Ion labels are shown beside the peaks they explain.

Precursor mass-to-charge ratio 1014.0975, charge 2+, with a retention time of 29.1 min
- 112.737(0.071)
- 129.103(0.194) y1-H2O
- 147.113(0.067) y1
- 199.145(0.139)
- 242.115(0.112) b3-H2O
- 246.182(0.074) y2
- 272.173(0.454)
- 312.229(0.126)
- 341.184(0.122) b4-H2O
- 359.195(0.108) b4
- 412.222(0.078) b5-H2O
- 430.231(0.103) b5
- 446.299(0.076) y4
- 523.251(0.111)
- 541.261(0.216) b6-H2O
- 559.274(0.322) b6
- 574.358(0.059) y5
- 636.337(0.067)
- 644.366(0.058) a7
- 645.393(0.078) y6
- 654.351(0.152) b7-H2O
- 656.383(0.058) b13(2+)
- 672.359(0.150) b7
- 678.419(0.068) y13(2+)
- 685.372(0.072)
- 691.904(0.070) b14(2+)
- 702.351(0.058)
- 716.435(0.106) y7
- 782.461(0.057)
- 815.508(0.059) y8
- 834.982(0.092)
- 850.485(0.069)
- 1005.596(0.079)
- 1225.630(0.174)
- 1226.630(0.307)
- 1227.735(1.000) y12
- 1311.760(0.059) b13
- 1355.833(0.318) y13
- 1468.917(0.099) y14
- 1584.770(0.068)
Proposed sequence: ASTVAEIKPTTLVAAQSLVK
Confidence: confident
Molecular formula: C90H159N23O29
Calculated monoisotopic mass: 2026.1674 Da
Mass error: +6.4 ppm
Intensity explained: 66%
Taxon: Methanococcus maripaludis
Likely also present: VVLMGSDVPDYPHELVQK, 2+, precursor 1013.53. Ions: 199.145 (b2) | 312.229 (b3) | 702.351 (b7) | 850.485 (y7) | 1225.630 (y10)

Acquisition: Species in the dataset: Nitratidesulfovibrio vulgaris str. Hildenborough and Methanococcus maripaludis S2. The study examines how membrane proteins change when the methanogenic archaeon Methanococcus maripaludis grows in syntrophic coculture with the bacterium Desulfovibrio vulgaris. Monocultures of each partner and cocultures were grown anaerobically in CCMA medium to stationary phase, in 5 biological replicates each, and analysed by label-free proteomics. Sample conditions: material: whole cells; medium: CCMA medium, anaerobic, 37 °C; time: stationary phase. Protease: trypsin. Fragmentation was carried out by HCD, with Orbitrap Exploris 480 as the instrument.